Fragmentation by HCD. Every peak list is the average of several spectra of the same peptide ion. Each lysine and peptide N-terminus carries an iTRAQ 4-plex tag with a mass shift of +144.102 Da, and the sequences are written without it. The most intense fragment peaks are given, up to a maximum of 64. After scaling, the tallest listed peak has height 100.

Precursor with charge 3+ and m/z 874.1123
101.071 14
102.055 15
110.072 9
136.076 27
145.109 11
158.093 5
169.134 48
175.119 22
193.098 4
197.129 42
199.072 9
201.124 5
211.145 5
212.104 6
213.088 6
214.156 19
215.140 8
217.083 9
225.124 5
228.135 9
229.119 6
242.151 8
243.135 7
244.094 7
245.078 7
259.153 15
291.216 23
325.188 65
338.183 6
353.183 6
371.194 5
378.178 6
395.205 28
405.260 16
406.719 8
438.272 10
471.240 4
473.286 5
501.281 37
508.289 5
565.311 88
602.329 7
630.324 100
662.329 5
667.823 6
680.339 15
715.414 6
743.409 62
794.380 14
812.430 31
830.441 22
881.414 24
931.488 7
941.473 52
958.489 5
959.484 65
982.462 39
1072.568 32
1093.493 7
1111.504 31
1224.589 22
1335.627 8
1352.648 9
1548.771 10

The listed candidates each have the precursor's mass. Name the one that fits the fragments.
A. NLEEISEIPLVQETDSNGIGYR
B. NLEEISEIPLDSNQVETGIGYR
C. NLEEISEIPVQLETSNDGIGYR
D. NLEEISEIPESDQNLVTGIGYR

Option C. Tally of matched b and y ions: 16 for A, 13 for B, 20 for C and 13 for D.

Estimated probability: 99%
Fragment assignments:
Imm-Q: 101.07
Imm-E: 102.06
Imm-Y: 136.08
intact tag: 145.11
y1-NH3: 158.09
internal-PV-CO: 169.13
y1: 175.12
internal-PV: 197.13
internal-SE-H2O: 199.07
internal-IS: 201.12
internal-IP: 211.15
internal-QL-CO: 214.16
internal-LE-CO: 215.14
internal-SE: 217.08
internal-LE-H2O: 225.12
internal-VQ: 228.14
internal-QL: 242.15
internal-LE: 243.14
b1: 259.15
internal-PVQ: 325.19
y2: 338.18
internal-QLE-H2O: 353.18
internal-QLE: 371.19
y3-NH3: 378.18
y3: 395.21
internal-IPVQ: 438.27
a3: 473.29
b3: 501.28
y4: 508.29
y5: 565.31
a4: 602.33
b4: 630.32
y6-H2O: 662.33
y12-H2O(2+): 667.82
y6: 680.34
a5: 715.41
b5: 743.41
y7: 794.38
b6-H2O: 812.43
b6: 830.44
y8: 881.41
a7: 931.49
b7-H2O: 941.47
b7: 959.48
y9: 982.46
b8: 1072.57
y10-H2O: 1093.49
y10: 1111.50
y11: 1224.59
y12-NH3: 1335.63
y12: 1352.65
y14: 1548.77